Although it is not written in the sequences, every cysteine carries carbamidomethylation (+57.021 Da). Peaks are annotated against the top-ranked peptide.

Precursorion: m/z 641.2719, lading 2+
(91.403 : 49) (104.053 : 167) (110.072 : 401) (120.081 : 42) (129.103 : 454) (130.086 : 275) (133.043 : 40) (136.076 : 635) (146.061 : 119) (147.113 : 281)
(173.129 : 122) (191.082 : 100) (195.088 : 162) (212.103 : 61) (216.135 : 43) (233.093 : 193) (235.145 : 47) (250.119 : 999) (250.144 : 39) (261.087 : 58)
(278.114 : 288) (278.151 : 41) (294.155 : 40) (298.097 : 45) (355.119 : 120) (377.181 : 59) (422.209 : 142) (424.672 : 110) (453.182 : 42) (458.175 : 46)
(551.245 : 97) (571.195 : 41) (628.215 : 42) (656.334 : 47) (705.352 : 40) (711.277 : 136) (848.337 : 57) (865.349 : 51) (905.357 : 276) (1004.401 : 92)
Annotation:
- 104.05: imm M
- 110.07: imm H
- 129.10: y1-H2O
- 130.09: y1-NH3
- 133.04: imm C(cam)
- 136.08: imm Y
- 147.11: y1
- 195.09: internal-GH
- 250.12: a2
- 261.09: b2-NH3
- 278.11: b2
- 278.15: y2
- 294.16: internal-VGH
- 298.10: internal-HC
- 355.12: internal-GHC
- 377.18: b3
- 422.21: y4
- 424.67: y7++
- 453.18: y8++
- 551.25: y5
- 711.28: y6
- 848.34: y7
- 905.36: y8
- 1004.40: b9
Likeliest peptide: NYVGHCESGMK
ID confidence: 99%
Elemental formula: C52H80N16O18S2
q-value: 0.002

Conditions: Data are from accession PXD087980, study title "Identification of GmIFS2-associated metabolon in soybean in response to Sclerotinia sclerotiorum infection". The sample comes from Glycine max. Experimental condition: strain: Williams 82; material: stem; genotype: GmIFS2-YFP transgenic; treatment: Sclerotinia sclerotiorum infection; extract: anti-GFP co-immunoprecipitation. Proteolysis was carried out with trypsin. The instrument was Q Exactive.